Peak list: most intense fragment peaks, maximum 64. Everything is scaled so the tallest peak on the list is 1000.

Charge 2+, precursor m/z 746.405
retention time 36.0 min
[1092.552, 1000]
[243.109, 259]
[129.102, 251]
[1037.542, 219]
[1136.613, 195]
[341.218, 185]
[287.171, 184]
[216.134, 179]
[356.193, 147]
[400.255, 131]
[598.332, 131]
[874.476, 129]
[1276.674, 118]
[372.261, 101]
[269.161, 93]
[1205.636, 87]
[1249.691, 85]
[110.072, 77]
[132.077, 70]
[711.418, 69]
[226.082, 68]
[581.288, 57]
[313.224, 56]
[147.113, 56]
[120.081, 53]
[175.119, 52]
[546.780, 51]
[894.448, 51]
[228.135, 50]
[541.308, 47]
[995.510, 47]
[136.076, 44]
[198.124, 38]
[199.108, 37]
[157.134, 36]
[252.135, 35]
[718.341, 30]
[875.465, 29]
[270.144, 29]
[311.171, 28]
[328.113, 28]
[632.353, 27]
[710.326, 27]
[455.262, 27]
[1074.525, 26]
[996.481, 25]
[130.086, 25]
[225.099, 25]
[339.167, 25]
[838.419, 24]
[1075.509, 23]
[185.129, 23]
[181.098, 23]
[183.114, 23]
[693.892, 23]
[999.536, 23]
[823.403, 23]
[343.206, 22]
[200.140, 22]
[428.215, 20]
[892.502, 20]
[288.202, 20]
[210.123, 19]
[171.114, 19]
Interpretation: NQIVYYLGPTPAR
Assignment confidence: almost certain, 99%
Elemental formula: C69H106N18O19
Theoretical neutral mass: 1490.7882 Da
Explained intensity: 35%
Bonds covered: 9 of 12
Measured neutral mass: 1490.795 Da
Annotated peaks:
[1092.552, 1000] "unassigned"
[243.109, 259] "b2"
[129.102, 251] "unassigned"
[1037.542, 219] "y9"
[1136.613, 195] "y10"
[341.218, 185] "int(QIV)"
[287.171, 184] "unassigned"
[216.134, 179] "unassigned"
[356.193, 147] "b3"
[400.255, 131] "unassigned"
[598.332, 131] "y6"
[874.476, 129] "y8"
[1276.674, 118] "unassigned"
[372.261, 101] "unassigned"
[269.161, 93] "unassigned"
[1205.636, 87] "unassigned"
[1249.691, 85] "y11"
[110.072, 77] "unassigned"
[132.077, 70] "unassigned"
[711.418, 69] "y7"
[226.082, 68] "b2-NH3"
[581.288, 57] "unassigned"
[313.224, 56] "unassigned"
[147.113, 56] "unassigned"
[120.081, 53] "unassigned"
[175.119, 52] "y1"
[546.780, 51] "unassigned"
[894.448, 51] "unassigned"
[228.135, 50] "unassigned"
[541.308, 47] "y5"
[995.510, 47] "unassigned"
[136.076, 44] "imm. Y"
[198.124, 38] "unassigned"
[199.108, 37] "unassigned"
[157.134, 36] "unassigned"
[252.135, 35] "int(TPA-H2O)"
[718.341, 30] "unassigned"
[875.465, 29] "unassigned"
[270.144, 29] "int(TPA)"
[311.171, 28] "unassigned"
[328.113, 28] "unassigned"
[632.353, 27] "unassigned"
[710.326, 27] "unassigned"
[455.262, 27] "b4"
[1074.525, 26] "unassigned"
[996.481, 25] "unassigned"
[130.086, 25] "unassigned"
[225.099, 25] "b2-H2O"
[339.167, 25] "b3-NH3"
[838.419, 24] "unassigned"
[1075.509, 23] "unassigned"
[185.129, 23] "unassigned"
[181.098, 23] "unassigned"
[183.114, 23] "unassigned"
[693.892, 23] "unassigned"
[999.536, 23] "unassigned"
[823.403, 23] "unassigned"
[343.206, 22] "y3"
[200.140, 22] "unassigned"
[428.215, 20] "unassigned"
[892.502, 20] "unassigned"
[288.202, 20] "unassigned"
[210.123, 19] "unassigned"
[171.114, 19] "unassigned"
Further peaks fit a co-eluting peptide: SKAIPTAIEFMQR (2+), giving b2 216.134, b3 287.171, b4 400.255, y4 581.288, y5 710.326, y7 894.448, y9 1092.552, y10 1205.636, y11 1276.674

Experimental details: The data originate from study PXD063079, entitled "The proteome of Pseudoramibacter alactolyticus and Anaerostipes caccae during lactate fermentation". The study covers Anaerostipes caccae and Pseudoramibacter alactolyticus. Proteomics of the chain-elongating bacteria Pseudoramibacter alactolyticus and Anaerostipes caccae grown on lactate with added acetate. For P. alactolyticus, the effect of leaving out acetate on the soluble proteome was also tested by comparing cultures grown on lactate with and without acetate. The sample: material: cells; time: mid-exponential phase. Digestion protease: trypsin. Mass spectrometer: Q Exactive. Fragmentation method: HCD.